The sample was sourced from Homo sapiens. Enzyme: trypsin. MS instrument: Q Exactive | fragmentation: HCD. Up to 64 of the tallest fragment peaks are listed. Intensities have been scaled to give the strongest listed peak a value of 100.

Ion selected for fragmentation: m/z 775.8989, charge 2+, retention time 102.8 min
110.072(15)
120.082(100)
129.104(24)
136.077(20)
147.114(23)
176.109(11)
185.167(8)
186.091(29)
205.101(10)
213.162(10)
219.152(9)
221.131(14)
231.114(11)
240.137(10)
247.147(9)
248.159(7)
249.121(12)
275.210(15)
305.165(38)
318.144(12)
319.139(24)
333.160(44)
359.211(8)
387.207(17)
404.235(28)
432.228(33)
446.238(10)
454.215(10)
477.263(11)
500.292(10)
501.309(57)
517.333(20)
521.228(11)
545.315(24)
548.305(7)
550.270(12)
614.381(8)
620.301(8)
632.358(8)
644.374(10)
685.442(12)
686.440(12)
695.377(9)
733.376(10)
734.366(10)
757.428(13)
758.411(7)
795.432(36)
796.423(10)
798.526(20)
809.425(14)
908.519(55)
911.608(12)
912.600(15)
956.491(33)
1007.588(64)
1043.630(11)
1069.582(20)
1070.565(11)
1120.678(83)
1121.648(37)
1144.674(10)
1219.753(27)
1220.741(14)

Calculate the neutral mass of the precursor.
It comes to 1549.783 Da, via (m/z − 1.00728) × 2.

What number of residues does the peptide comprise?
14 residues long.

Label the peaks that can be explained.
{"147.114": "y1", "248.159": "y2", "477.263": "y5", "548.305": "y6", "695.377": "y7", "809.425": "y8", "956.491": "y9", "1069.582": "y10", "205.101": "b2", "319.139": "b3", "129.104": "y1-H2O", "333.160": "int. NFA", "120.082": "imm(F)", "136.077": "imm(Y)"}

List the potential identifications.
FGNYLFNFASAATK
Conf.: near certain
Runners-up: none close

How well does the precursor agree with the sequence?
Computed m/z 775.8855, giving +17.2 ppm error.